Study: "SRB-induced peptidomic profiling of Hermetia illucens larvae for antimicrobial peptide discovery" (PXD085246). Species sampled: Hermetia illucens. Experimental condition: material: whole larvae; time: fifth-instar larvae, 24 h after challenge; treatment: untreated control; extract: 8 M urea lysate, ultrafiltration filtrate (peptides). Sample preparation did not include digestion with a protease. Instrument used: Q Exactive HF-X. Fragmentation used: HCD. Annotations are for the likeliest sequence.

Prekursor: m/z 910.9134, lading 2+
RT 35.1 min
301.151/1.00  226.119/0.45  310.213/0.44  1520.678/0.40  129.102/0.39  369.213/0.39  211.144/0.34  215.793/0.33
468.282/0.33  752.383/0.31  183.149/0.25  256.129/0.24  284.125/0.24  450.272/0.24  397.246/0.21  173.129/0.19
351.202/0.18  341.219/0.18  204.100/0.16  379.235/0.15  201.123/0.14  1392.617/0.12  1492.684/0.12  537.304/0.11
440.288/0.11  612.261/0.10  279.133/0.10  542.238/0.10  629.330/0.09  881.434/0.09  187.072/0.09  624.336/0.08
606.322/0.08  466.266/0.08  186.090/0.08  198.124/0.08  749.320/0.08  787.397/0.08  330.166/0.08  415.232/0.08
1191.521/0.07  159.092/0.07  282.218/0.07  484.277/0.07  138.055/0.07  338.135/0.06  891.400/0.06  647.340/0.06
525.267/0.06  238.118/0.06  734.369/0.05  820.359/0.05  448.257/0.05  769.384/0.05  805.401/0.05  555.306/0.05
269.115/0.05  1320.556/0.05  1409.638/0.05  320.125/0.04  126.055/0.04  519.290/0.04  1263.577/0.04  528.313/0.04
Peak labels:
  159.092 immonium W
  173.129 a2
  187.072 y2-NH3
  201.123 b2
  204.100 y2
  284.125 y3-NH3
  301.151 y3
  330.166 b3
  612.261 int PQEEQ
  1263.577 b11
  1392.617 b12
  1492.684 a13
  1520.678 b13
Likeliest peptide: SLEWNAAHPQEEQPQG
Probability correct: 90%
Share of listed intensity explained: 29%
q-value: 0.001
Precursor neutral mass: 1819.812 Da
Residues the ladder does not order: S1-L2, W4-E11, Q15-G16